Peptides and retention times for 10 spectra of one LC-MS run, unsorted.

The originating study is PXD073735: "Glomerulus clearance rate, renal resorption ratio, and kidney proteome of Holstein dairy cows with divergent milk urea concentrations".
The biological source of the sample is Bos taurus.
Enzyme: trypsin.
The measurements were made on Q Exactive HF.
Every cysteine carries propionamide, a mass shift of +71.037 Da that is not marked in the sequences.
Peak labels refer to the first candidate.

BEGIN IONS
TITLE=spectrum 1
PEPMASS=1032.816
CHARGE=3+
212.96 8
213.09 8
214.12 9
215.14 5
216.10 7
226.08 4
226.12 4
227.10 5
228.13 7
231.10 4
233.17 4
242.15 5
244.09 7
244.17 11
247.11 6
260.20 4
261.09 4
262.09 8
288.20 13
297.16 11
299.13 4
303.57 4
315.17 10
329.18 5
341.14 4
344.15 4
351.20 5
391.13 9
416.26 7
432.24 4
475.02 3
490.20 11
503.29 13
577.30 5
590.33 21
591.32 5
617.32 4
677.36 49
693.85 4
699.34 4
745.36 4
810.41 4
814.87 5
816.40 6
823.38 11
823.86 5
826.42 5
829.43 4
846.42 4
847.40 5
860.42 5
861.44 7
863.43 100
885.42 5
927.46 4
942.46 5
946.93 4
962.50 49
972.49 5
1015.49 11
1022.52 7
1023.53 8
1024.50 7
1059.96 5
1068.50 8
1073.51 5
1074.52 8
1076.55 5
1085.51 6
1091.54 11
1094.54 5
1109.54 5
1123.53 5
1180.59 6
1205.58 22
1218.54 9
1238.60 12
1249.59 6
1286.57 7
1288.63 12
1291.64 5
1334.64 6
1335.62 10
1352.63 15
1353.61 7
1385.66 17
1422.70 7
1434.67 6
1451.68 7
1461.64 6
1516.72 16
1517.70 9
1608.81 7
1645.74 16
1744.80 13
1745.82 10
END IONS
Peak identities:
m/z 288.20: y2
m/z 416.26: y3
m/z 503.29: y4
m/z 590.33: y5
m/z 677.36: y6
m/z 863.43: y7
m/z 962.50: y8
m/z 1091.54: y9
m/z 1205.58: y10
m/z 1352.63: y11
m/z 1451.68: y12
m/z 214.12: b2
m/z 315.17: b3
m/z 1022.52: b9
m/z 1109.54: b10
m/z 1238.60: b11
m/z 1385.66: b12
m/z 1516.72: b13
m/z 1645.74: b14
m/z 823.38: b14++
m/z 1744.80: b15
m/z 1461.64: b25++
m/z 846.42: y7-NH3
m/z 1074.52: y9-NH3
m/z 1288.63: y11-CH4SO
m/z 1334.64: y11-H2O
m/z 1335.62: y11-NH3
m/z 1434.67: y12-NH3
m/z 847.40: y14-H2O++
m/z 1218.54: y20-H2O++
m/z 297.16: b3-H2O
m/z 814.87: b14-NH3++
m/z 215.14: internal TL
m/z 216.10: internal NT
m/z 226.08: internal NE-H2O
m/z 242.15: internal QI
m/z 244.09: internal NE
m/z 247.11: internal VM[+15.9949]
m/z 261.09: internal ME
m/z 262.09: internal M[+15.9949]N
m/z 329.18: internal NTL
m/z 391.13: internal M[+15.9949]NE
m/z 490.20: internal EVM[+15.9949]N
m/z 1023.53: b9 isotope
Top hit: VNTLSQELHSEFMEVM[+15.9949]NEVWSSSQIR
Match confidence: 99%
Could also be: n/a
Elution time: 85.2 minutes

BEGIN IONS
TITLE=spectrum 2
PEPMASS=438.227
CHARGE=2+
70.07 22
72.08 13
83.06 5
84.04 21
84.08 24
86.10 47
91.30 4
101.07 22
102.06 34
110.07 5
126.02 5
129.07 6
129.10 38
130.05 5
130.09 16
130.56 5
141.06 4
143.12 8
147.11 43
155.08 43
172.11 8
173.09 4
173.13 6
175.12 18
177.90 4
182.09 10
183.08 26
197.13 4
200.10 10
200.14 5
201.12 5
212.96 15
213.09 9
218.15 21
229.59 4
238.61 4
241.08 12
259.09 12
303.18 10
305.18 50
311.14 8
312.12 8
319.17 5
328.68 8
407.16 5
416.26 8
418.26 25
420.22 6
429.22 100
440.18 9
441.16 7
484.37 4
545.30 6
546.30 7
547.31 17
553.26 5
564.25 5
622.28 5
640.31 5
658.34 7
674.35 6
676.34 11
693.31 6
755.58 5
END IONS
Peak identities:
m/z 147.11: y1
m/z 218.15: y2
m/z 305.18: y3
m/z 418.26: y4
m/z 547.31: y5
m/z 676.34: y6
m/z 200.10: b2
m/z 129.10: y1-H2O
m/z 130.09: y1-NH3
m/z 200.14: y2-H2O
m/z 201.12: y2-NH3
m/z 658.34: y6-H2O
m/z 182.09: b2-H2O
m/z 183.08: b2-NH3
m/z 311.14: b3-H2O
m/z 312.12: b3-NH3
m/z 440.18: b4-H2O
m/z 441.16: b4-NH3
m/z 553.26: b5-H2O
m/z 101.07: a1
m/z 172.11: a2
m/z 429.22: precursor-H2O++
m/z 241.08: internal EE-H2O
m/z 259.09: internal EE
m/z 84.04: E-H2O immonium
m/z 84.08: K-NH3 immonium
m/z 86.10: L/I immonium
m/z 102.06: E immonium
Top hit: QAEEISAK
Match confidence: 99%
Could also be: n/a
Elution time: 12.1 minutes

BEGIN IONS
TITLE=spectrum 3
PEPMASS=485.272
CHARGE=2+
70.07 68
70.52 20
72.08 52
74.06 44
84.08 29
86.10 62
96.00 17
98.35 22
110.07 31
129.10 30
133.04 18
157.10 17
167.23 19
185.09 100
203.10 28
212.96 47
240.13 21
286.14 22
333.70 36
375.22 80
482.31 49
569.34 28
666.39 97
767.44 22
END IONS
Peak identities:
m/z 482.31: y4
m/z 569.34: y5
m/z 666.39: y6
m/z 333.70: y6++
m/z 767.44: y7
m/z 203.10: b2
m/z 375.22: y7-H2O++
m/z 185.09: b2-H2O
m/z 286.14: b3-H2O
m/z 74.06: a1
m/z 70.07: P immonium
m/z 86.10: L/I immonium
Top hit: TTTPSPIPR
Match confidence: 99%
Could also be: n/a
Elution time: 26.3 minutes

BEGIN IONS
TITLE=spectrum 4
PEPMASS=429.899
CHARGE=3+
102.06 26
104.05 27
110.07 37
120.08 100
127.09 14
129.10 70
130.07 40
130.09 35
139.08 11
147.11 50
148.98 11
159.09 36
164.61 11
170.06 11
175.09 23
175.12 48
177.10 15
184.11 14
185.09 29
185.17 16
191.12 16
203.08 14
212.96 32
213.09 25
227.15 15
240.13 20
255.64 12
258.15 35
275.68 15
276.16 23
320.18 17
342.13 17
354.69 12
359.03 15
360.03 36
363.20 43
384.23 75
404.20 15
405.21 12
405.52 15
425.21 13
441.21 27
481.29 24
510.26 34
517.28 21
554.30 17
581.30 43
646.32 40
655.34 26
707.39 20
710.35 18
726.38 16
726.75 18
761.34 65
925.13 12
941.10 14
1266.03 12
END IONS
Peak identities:
m/z 175.12: y1
m/z 363.20: y3
m/z 510.26: y4
m/z 255.64: y4++
m/z 581.30: y5
m/z 710.35: y6
m/z 384.23: b3
m/z 481.29: b4
m/z 707.39: b6
m/z 127.09: b2-NH3++
m/z 184.11: b3-NH3++
m/z 102.06: E immonium
m/z 120.08: F immonium
Top hit: LRNPPEAFTSR
Match confidence: 99%
Could also be: n/a
Elution time: 28.3 minutes

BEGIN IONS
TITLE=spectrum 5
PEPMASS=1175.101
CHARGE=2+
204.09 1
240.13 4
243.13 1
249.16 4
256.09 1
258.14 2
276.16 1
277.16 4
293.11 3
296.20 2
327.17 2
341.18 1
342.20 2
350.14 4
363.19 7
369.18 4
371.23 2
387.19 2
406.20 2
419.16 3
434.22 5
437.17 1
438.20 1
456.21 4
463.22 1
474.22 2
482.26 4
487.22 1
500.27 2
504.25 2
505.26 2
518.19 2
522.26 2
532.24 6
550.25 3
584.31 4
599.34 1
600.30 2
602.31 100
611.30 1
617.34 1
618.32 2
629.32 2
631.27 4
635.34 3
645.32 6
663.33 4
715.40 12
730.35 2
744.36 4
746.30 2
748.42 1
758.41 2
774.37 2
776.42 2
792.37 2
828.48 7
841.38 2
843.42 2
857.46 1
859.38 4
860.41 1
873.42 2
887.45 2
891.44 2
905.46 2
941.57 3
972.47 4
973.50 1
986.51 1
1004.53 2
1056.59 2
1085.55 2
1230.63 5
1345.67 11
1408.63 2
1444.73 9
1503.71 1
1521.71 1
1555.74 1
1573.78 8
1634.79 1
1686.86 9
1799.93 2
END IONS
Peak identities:
m/z 276.16: y2
m/z 363.19: y3
m/z 434.22: y4
m/z 505.26: y5
m/z 602.31: y6
m/z 715.40: y7
m/z 828.48: y8
m/z 941.57: y9
m/z 1056.59: y10
m/z 1230.63: y11
m/z 1345.67: y12
m/z 1444.73: y13
m/z 1573.78: y14
m/z 1686.86: y15
m/z 277.16: b2
m/z 406.20: b3
m/z 463.22: b4
m/z 550.25: b5
m/z 663.33: b6
m/z 776.42: b7
m/z 905.46: b8
m/z 1004.53: b9
m/z 1408.63: b12
m/z 1521.71: b13
m/z 1634.79: b14
m/z 258.14: y2-H2O
m/z 584.31: y6-H2O
m/z 532.24: b5-H2O
m/z 645.32: b6-H2O
m/z 758.41: b7-H2O
m/z 887.45: b8-H2O
m/z 986.51: b9-H2O
m/z 1503.71: b13-H2O
m/z 249.16: a2
m/z 522.26: a5
m/z 635.34: a6
m/z 748.42: a7
m/z 240.13: internal PAA
m/z 243.13: internal LE
m/z 293.11: internal YE
m/z 327.17: internal PAAS
m/z 342.20: internal LEV
m/z 350.14: internal YEG
m/z 371.23: internal GSIL
m/z 387.19: internal EGSI
m/z 437.17: internal YEGS
m/z 456.21: internal PAASE
m/z 518.19: internal EVDC
Top hit: IYEGSILEVDCDILIPAASEK
Match confidence: 99%
Could also be: n/a
Elution time: 81.2 minutes

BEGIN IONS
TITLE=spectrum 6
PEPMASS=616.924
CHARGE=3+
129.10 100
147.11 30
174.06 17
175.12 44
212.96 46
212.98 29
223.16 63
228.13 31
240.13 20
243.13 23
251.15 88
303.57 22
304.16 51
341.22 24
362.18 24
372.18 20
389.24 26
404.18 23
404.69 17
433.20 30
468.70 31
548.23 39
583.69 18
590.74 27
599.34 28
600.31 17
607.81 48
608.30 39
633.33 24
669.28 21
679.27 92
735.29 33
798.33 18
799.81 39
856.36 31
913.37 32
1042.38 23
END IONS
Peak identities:
m/z 175.12: y1
m/z 304.16: y2
m/z 433.20: y3
m/z 548.23: y4
m/z 679.27: y5
m/z 404.18: y6++
m/z 468.70: y7++
m/z 590.74: y9++
m/z 735.29: y12++
m/z 799.81: y13++
m/z 856.36: y14++
m/z 251.15: b2
m/z 669.28: b6
m/z 798.33: b7
m/z 913.37: b8
m/z 1042.38: b9
m/z 362.18: b3-H2O
m/z 223.16: a2
m/z 243.13: internal LE
Top hit: HLESSDEDEKMDEER
Match confidence: 99%
Could also be: n/a
Elution time: 18.6 minutes

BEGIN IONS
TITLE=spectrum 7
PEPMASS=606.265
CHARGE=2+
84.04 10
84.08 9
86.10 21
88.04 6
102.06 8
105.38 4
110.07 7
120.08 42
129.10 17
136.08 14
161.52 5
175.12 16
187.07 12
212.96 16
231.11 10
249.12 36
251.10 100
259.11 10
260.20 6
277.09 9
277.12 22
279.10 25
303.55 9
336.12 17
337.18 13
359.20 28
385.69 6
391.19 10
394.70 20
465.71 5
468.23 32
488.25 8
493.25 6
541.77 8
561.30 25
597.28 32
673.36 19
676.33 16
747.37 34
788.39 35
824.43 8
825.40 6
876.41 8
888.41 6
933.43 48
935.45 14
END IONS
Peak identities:
m/z 175.12: y1
m/z 391.19: y3
m/z 561.30: y5
m/z 676.33: y6
m/z 747.37: y7
m/z 876.41: y8
m/z 933.43: y9
m/z 279.10: b2
m/z 336.12: b3
m/z 88.04: a1
m/z 251.10: a2
m/z 187.07: internal GE
m/z 84.04: E-H2O immonium
m/z 86.10: L/I immonium
m/z 102.06: E immonium
m/z 136.08: Y immonium
Top hit: DYGEADGLSER
Match confidence: 90%
Could also be: n/a
Elution time: 33.2 minutes

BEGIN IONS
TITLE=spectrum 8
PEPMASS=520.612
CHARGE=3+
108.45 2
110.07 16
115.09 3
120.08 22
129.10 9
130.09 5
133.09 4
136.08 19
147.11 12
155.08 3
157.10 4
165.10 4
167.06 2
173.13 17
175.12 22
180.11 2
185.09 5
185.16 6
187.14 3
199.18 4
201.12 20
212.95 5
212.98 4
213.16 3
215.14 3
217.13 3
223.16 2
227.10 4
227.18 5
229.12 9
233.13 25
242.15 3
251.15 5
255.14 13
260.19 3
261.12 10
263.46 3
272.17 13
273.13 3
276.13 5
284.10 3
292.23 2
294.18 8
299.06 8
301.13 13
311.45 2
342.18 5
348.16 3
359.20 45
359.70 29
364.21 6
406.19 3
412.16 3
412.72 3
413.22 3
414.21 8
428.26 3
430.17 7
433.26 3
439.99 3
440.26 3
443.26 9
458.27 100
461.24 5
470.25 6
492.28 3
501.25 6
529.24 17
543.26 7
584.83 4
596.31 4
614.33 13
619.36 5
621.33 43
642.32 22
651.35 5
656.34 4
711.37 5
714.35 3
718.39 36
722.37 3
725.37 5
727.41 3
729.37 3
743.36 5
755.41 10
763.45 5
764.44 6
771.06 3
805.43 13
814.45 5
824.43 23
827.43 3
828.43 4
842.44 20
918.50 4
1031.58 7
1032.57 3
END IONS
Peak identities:
m/z 175.12: y1
m/z 272.17: y2
m/z 359.20: y3
m/z 180.11: y3++
m/z 458.27: y4
m/z 621.33: y5
m/z 718.39: y6
m/z 359.70: y6++
m/z 805.43: y7
m/z 918.50: y8
m/z 1031.58: y9
m/z 584.83: y10++
m/z 229.12: b2
m/z 529.24: b4
m/z 642.32: b5
m/z 755.41: b6
m/z 842.44: b7
m/z 470.25: b8++
m/z 255.14: y2-NH3
m/z 342.18: y3-NH3
m/z 440.26: y4-H2O
m/z 722.37: y12-NH3++
m/z 824.43: b7-H2O
m/z 412.72: b7-H2O++
m/z 461.24: b8-H2O++
m/z 201.12: a2
m/z 501.25: a4
m/z 614.33: a5
m/z 727.41: a6
m/z 814.45: a7
m/z 157.10: internal SP-CO
m/z 185.09: internal SP
m/z 199.18: internal LL-CO
m/z 223.16: internal HL-CO
m/z 227.18: internal LL
m/z 233.13: internal PY-CO
m/z 251.15: internal HL
m/z 261.12: internal PY
m/z 301.13: internal YH
m/z 348.16: internal SPY
m/z 412.16: internal EYH-H2O
m/z 414.21: internal YHL
m/z 430.17: internal EYH
m/z 543.26: internal EYHL
m/z 110.07: H immonium
m/z 136.08: Y immonium
Top hit: VEYHLLSPYVSPR
Match confidence: 99%
Could also be: n/a
Elution time: 57.2 minutes

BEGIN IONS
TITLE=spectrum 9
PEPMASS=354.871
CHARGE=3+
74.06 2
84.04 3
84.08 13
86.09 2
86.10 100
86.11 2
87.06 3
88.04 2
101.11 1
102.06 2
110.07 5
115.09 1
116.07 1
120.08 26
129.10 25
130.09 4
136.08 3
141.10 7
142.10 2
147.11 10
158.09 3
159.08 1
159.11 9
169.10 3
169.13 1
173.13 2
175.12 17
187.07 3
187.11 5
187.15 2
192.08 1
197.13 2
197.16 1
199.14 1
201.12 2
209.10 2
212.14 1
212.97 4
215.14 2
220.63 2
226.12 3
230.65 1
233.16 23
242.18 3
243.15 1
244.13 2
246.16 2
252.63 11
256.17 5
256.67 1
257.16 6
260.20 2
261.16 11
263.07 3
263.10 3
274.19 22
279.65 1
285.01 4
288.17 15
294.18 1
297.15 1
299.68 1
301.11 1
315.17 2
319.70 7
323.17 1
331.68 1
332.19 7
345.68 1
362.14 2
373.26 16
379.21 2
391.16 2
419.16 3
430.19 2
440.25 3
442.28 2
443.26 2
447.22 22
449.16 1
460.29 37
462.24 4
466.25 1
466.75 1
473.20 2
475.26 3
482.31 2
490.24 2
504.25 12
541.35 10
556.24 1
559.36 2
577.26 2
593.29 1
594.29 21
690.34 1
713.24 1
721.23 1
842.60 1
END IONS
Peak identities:
m/z 175.12: y1
m/z 274.19: y2
m/z 373.26: y3
m/z 460.29: y4
m/z 230.65: y4++
m/z 559.36: y5
m/z 475.26: y8++
m/z 242.18: b2
m/z 504.25: b4
m/z 252.63: b4++
m/z 690.34: b6
m/z 345.68: b6++
m/z 158.09: y1-NH3
m/z 257.16: y2-NH3
m/z 442.28: y4-H2O
m/z 443.26: y4-NH3
m/z 541.35: y5-H2O
m/z 466.25: y8-H2O++
m/z 466.75: y8-NH3++
m/z 440.25: b4-CH4SO
m/z 159.11: internal VS-CO
m/z 169.10: internal VS-H2O
m/z 187.11: internal VS
m/z 199.14: internal VV
m/z 263.07: internal M[+15.9949]D
m/z 362.14: internal M[+15.9949]DV
m/z 391.16: internal KM[+15.9949]D
m/z 490.24: internal KM[+15.9949]DV
m/z 84.08: K-NH3 immonium
m/z 86.10: L/I immonium
m/z 88.04: D immonium
m/z 101.11: K immonium
Top hit: LKM[+15.9949]DVSVVR
Match confidence: 99%
Could also be: n/a
Elution time: 24.9 minutes

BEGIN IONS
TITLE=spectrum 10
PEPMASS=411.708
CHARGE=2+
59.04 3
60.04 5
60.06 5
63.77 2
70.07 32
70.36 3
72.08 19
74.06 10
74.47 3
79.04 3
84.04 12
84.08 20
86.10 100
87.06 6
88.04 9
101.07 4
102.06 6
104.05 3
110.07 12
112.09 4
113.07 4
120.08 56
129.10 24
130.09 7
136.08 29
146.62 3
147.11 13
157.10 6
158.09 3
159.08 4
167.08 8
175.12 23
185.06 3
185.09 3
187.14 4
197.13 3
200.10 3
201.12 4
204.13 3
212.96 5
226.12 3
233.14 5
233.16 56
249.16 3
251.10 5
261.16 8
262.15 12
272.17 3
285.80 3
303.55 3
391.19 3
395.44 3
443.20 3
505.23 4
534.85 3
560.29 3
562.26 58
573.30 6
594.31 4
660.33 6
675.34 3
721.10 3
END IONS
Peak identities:
m/z 175.12: y1
m/z 262.15: y2
m/z 391.19: y3
m/z 505.23: y4
m/z 562.26: y5
m/z 675.34: y6
m/z 261.16: b2
m/z 158.09: y1-NH3
m/z 233.16: a2
m/z 60.04: S immonium
m/z 84.04: E-H2O immonium
m/z 86.10: L/I immonium
m/z 87.06: N immonium
m/z 102.06: E immonium
m/z 112.09: R-NH3 immonium
m/z 120.08: F immonium
Top hit: FIGNESR
Match confidence: 99%
Could also be: n/a
Elution time: 18.6 minutes